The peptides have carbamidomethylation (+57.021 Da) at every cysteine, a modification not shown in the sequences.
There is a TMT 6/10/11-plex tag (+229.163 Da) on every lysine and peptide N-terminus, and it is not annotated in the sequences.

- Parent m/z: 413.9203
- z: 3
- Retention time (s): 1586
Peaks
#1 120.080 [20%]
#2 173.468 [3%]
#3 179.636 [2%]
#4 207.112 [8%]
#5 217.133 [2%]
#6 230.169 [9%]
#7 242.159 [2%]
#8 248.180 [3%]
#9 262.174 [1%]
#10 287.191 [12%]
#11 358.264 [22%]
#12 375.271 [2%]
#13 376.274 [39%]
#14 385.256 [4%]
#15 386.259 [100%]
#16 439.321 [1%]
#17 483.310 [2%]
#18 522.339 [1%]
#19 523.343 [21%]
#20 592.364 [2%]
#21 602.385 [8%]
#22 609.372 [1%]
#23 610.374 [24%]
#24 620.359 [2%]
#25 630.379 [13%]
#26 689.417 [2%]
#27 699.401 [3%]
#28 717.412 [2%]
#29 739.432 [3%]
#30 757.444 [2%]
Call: GVPFSFK - high, 99%
Modifications: only the fixed ones; Precursor mass error: -3.1 ppm; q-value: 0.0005; Protein: peptidylprolyl isomerase (CTHT_0048110, G0SAX2); Residues: 66-72; Observed mass: 1238.739 Da; Residues whose order the peaks leave open: none
Matched peaks:
- 376.274: y1
- 523.343: y2
- 262.174: y2²⁺
- 610.374: y3
- 757.444: y4
- 287.191: b1
- 386.259: b2
- 483.310: b3
- 630.379: b4
- 717.412: b5
- 592.364: y3-H2O
- 739.432: y4-H2O
- 699.401: b5-H2O
- 358.264: a2
- 602.385: a4
- 689.417: a5
- 120.080: imm. F
- 230.169: cleaved tag

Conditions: The biological source of the sample is Thermochaetoides thermophila. Conditions of this sample: strain: CGMCC 3.17990; material: mycelium; medium: CCM medium; time: 3 days growth; temperature: 30, 50 and 55 °C mixed in one TMT set; fraction: 12. The sample was digested using trypsin. Instrument used: Q Exactive Plus. Fragmentation used: HCD.